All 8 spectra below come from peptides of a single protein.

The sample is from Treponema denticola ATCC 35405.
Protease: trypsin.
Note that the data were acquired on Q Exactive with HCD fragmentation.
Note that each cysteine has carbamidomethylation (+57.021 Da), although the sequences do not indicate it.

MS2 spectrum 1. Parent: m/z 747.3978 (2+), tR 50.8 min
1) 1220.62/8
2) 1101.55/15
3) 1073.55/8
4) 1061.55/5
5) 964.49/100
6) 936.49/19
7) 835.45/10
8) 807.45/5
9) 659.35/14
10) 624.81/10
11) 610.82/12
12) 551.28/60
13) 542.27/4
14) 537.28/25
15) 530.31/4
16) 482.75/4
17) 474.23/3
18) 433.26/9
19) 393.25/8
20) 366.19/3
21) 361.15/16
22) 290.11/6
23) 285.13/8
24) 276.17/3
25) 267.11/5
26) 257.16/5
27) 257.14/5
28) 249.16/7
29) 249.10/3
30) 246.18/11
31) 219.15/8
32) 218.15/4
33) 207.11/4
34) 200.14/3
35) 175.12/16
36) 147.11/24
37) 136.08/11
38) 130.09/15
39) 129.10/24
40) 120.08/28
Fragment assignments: {"147.11": "y1 +K", "246.18": "y2 +V", "393.25": "y3 +F", "659.35": "y5 +EH", "1061.55": "y9", "433.26": "b3 +LYR", "530.31": "b4 +P", "835.45": "b7 +FSA", "964.49": "b8 +E", "482.75": "b8(2+)", "1101.55": "b9 +H", "551.28": "b9(2+)", "624.81": "b10(2+) +F", "129.10": "y1-18", "130.09": "y1-17", "474.23": "b8-17(2+)", "542.27": "b9-18(2+)", "249.16": "a2", "807.45": "a7", "936.49": "a8", "1073.55": "a9", "249.10": "internal-EH-18", "257.14": "internal-HF-28", "267.11": "internal-EH", "285.13": "internal-HF", "120.08": "Imm-F", "136.08": "Imm-Y"}
Best hit: LYRPFSAEHFVK
Confidence: almost certain, 99%
Other possibilities: n/a

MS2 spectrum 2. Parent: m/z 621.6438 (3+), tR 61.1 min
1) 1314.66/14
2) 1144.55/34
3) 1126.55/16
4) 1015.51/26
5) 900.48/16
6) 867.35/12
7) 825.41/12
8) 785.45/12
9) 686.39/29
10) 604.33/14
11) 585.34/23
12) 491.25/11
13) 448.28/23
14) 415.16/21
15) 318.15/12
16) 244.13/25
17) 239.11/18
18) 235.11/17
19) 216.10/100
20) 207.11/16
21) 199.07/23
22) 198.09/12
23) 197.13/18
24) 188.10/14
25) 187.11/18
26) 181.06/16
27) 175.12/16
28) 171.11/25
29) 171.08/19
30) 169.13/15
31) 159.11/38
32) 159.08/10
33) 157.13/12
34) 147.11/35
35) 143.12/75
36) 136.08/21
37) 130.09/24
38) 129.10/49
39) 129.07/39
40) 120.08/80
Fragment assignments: {"147.11": "y1 +K", "448.28": "y4 +TSI", "585.34": "y5 +H", "686.39": "y6 +T", "785.45": "y7 +V", "900.48": "y8 +D", "1015.51": "y9 +D", "1144.55": "y10 +E", "1314.66": "y12 +GI", "216.10": "b2 +TN", "129.10": "y1-18", "130.09": "y1-17", "1126.55": "y10-18", "198.09": "b2-18", "199.07": "b2-17", "188.10": "a2", "143.12": "internal-GI-28", "159.11": "internal-SV-28", "171.11": "internal-GI", "187.11": "internal-SV", "207.11": "internal-FS-28", "235.11": "internal-FS", "239.11": "internal-TH", "244.13": "internal-SVG", "120.08": "Imm-F"}
Best hit: TNFSVGIEDDVTHTSIK
Confidence: almost certain, 99%
Other possibilities: n/a

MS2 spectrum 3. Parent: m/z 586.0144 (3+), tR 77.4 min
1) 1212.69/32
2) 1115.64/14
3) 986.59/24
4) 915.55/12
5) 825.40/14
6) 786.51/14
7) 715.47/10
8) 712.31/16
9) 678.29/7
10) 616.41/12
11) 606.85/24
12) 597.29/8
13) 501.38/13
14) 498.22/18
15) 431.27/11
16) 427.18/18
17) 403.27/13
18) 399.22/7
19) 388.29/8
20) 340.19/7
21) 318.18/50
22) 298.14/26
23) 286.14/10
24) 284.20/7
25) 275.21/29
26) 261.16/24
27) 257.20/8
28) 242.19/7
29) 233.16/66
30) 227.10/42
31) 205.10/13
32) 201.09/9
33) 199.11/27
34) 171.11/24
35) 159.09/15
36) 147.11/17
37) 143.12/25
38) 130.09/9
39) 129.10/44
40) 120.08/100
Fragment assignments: {"147.11": "y1 +K", "275.21": "y2 +K", "388.29": "y3 +I", "501.38": "y4 +L", "616.41": "y5 +D", "715.47": "y6 +V", "786.51": "y7 +A", "915.55": "y8 +E", "986.59": "y9 +A", "1115.64": "y10 +E", "1212.69": "y11 +P", "606.85": "y11(2+)", "261.16": "b2 +IF", "318.18": "b3 +G", "431.27": "b4 +I", "129.10": "y1-18", "130.09": "y1-17", "257.20": "y2-18", "233.16": "a2", "403.27": "a4", "143.12": "internal-GI-28", "171.11": "internal-GI", "199.11": "internal-PE-28", "201.09": "internal-EA", "205.10": "internal-FG", "227.10": "internal-PE", "242.19": "internal-IK", "284.20": "internal-GIL", "286.14": "internal-AVD", "298.14": "internal-PEA", "340.19": "internal-LPE", "399.22": "internal-AVDL", "427.18": "internal-PEAE", "498.22": "internal-PEAEA", "597.29": "internal-PEAEAV", "120.08": "Imm-F"}
Best hit: IFGILPEAEAVDLIKK
Confidence: almost certain, 99%
Other possibilities: n/a

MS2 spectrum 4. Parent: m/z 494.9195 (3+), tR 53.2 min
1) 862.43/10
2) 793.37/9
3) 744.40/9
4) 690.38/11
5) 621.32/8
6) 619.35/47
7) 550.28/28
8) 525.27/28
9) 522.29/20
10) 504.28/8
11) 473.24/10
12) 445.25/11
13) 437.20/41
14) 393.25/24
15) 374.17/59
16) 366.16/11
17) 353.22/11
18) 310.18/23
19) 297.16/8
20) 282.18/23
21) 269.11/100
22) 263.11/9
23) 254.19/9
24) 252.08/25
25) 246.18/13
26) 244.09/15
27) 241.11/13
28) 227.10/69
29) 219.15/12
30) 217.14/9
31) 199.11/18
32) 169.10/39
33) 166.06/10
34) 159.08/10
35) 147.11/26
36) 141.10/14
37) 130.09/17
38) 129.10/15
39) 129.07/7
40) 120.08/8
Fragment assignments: {"147.11": "y1 +K", "246.18": "y2 +V", "393.25": "y3 +F", "522.29": "y4 +E", "619.35": "y5 +P", "310.18": "y5(2+)", "690.38": "y6 +A", "862.43": "y8 +GD", "269.11": "b2 +MH", "366.16": "b3 +P", "437.20": "b4 +A", "550.28": "b5 +I", "621.32": "b6 +A", "793.37": "b8 +GD", "129.10": "y1-18", "130.09": "y1-17", "504.28": "y4-18", "241.11": "a2", "129.07": "internal-AG", "141.10": "internal-PA-28", "169.10": "internal-PA", "199.11": "internal-PE-28", "227.10": "internal-PE", "244.09": "internal-AGD", "282.18": "internal-PAI", "353.22": "internal-PAIA", "374.17": "internal-PEF", "473.24": "internal-PEFV", "525.27": "internal-PAIAGD", "120.08": "Imm-F"}
Best hit: MHPAIAGDAPEFVK
Confidence: almost certain, 99%
Other possibilities: n/a

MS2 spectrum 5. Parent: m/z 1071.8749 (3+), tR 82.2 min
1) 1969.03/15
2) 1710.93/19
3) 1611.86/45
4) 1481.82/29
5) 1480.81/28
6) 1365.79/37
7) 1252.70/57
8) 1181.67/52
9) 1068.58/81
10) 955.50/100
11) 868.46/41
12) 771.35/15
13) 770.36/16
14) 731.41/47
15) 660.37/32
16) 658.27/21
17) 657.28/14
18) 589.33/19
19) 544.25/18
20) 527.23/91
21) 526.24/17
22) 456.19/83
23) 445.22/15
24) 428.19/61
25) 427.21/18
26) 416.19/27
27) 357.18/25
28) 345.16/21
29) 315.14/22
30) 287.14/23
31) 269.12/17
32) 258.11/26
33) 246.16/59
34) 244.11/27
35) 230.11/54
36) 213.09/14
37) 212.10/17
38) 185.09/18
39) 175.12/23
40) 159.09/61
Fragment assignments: {"175.12": "y1 +R", "246.16": "y2 +A", "589.33": "y5 +TLE", "660.37": "y6 +A", "731.41": "y7 +A", "868.46": "y8 +H", "955.50": "y9 +S", "1068.58": "y10 +I", "1181.67": "y11 +I", "1252.70": "y12 +A", "1365.79": "y13 +L", "1480.81": "y14 +D", "1611.86": "y15 +M", "1710.93": "y16 +V", "230.11": "b2 +QT", "287.14": "b3 +G", "544.25": "b5 +WA", "212.10": "b2-18", "213.09": "b2-17", "269.12": "b3-18", "456.19": "b4-17", "526.24": "b5-18", "527.23": "b5-17", "657.28": "b6-18", "658.27": "b6-17", "770.36": "b7-18", "771.35": "b7-17", "244.11": "internal-GW", "345.16": "internal-TGW", "357.18": "internal-VQE", "416.19": "internal-TGWA", "159.09": "Imm-W", "1481.82": "y14 isotope"}
Best hit: QTGWAMLASNSVQEVMDLAIISHAATLEAR
Confidence: almost certain, 99%
Other possibilities: n/a

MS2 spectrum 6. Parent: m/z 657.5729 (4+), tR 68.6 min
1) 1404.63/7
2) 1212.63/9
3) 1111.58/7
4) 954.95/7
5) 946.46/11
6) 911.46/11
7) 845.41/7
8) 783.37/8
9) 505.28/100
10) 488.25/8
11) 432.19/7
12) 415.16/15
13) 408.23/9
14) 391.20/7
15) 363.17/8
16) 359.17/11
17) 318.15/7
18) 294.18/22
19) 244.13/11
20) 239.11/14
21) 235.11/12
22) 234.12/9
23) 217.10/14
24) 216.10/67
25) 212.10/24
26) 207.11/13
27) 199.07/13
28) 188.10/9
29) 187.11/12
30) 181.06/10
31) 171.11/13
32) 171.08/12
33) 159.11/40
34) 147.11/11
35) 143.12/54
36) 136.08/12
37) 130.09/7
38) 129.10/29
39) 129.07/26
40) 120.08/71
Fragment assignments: {"147.11": "y1 +K", "294.18": "y2 +F", "408.23": "y3 +N", "505.28": "y4 +P", "783.37": "y6 +YD", "911.46": "y7 +K", "1111.58": "y9 +SI", "1212.63": "y10 +T", "954.95": "y16(2+)", "216.10": "b2 +TN", "363.17": "b3 +F", "129.10": "y1-18", "130.09": "y1-17", "391.20": "y3-17", "488.25": "y4-17", "199.07": "b2-17", "432.19": "b4-18", "188.10": "a2", "143.12": "internal-GI-28", "159.11": "internal-SV-28", "171.11": "internal-GI", "187.11": "internal-SV", "207.11": "internal-FS-28", "212.10": "internal-PN", "217.10": "internal-FS-18", "235.11": "internal-FS", "239.11": "internal-TH", "244.13": "internal-SVG", "359.17": "internal-PNF", "120.08": "Imm-F", "136.08": "Imm-Y"}
Best hit: TNFSVGIEDDVTHTSIKYDPNFK
Confidence: almost certain, 99%
Other possibilities: n/a

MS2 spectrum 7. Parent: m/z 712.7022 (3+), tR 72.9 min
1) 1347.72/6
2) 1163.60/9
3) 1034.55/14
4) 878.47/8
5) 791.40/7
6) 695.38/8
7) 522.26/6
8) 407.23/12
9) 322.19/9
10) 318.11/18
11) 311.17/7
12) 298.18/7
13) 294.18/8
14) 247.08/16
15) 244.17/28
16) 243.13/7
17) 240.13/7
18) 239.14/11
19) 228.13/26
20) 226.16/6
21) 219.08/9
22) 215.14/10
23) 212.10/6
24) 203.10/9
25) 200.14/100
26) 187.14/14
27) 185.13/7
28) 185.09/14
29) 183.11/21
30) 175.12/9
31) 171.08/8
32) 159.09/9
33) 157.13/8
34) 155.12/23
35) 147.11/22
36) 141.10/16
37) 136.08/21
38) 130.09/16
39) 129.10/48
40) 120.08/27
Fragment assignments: {"147.11": "y1 +K", "244.17": "y2 +P", "407.23": "y3 +Y", "522.26": "y4 +D", "878.47": "y7 +EKV", "1034.55": "y9 +GV", "1163.60": "y10 +E", "1347.72": "y12 +AL", "228.13": "b2 +NI", "129.10": "y1-18", "130.09": "y1-17", "226.16": "y2-18", "311.17": "b3-18", "200.14": "a2", "157.13": "internal-AL-28", "185.09": "internal-TT-18", "185.13": "internal-AL", "187.14": "internal-IT-28", "203.10": "internal-TT", "215.14": "internal-IT", "219.08": "internal-DM-28", "243.13": "internal-LE", "247.08": "internal-DM", "318.11": "internal-DMA", "136.08": "Imm-Y"}
Best hit: NITTIDMALEGVEKVDYPK
Confidence: almost certain, 99%
Other possibilities: n/a

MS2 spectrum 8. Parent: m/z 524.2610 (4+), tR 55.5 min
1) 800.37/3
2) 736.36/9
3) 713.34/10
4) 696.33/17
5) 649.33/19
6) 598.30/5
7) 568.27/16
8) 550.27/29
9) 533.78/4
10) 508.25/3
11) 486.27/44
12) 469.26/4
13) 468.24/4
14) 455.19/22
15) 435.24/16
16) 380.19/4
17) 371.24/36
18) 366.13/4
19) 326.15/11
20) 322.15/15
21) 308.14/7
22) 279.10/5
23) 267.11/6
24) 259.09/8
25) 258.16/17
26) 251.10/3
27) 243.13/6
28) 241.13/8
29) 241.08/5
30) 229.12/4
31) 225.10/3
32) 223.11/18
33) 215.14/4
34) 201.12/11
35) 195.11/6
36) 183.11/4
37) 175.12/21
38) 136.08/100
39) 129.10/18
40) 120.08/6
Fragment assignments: {"175.12": "y1 +R", "322.15": "y2 +M(+15.99)", "435.24": "y3 +I", "550.27": "y4 +D", "800.37": "y6 +SY", "326.15": "b3 +TSH", "455.19": "b4 +E", "568.27": "b5 +I", "696.33": "b6 +Q", "469.26": "b8(2+) +KI", "533.78": "b9(2+) +E", "598.30": "b10(2+) +E", "258.16": "y2-64", "371.24": "y3-64", "486.27": "y4-64", "649.33": "y5-64", "736.36": "y6-64", "308.14": "b3-18", "201.12": "internal-EV-28", "215.14": "internal-EI-28", "223.11": "internal-SY-28", "225.10": "internal-SH", "229.12": "internal-EV", "241.08": "internal-EE-18", "243.13": "internal-EI", "251.10": "internal-SY", "259.09": "internal-EE", "267.11": "internal-HE", "279.10": "internal-YD", "366.13": "internal-SYD", "380.19": "internal-HEI", "508.25": "internal-HEIQ", "136.08": "Imm-Y"}
Best hit: TSHEIQKIEEVSYDIM(+15.99)R
Confidence: almost certain, 99%
Other possibilities: n/a

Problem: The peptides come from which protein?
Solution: Pyruvate ferredoxin/flavodoxin oxidoreductase family protein (TDE_0665, Q73PY0).

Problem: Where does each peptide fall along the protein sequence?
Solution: QTGWAMLASNSVQEVMDLAIISHAATLEAR (137-166), TSHEIQKIEEVSYDIMR (178-194), LYRPFSAEHFVK (306-317), TNFSVGIEDDVTHTSIK (397-413), TNFSVGIEDDVTHTSIKYDPNFK (397-419), IFGILPEAEAVDLIKK (577-592), NITTIDMALEGVEKVDYPK (609-627), MHPAIAGDAPEFVK (635-648).

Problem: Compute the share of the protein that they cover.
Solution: Together they cover 131 out of 1186 residues (11%).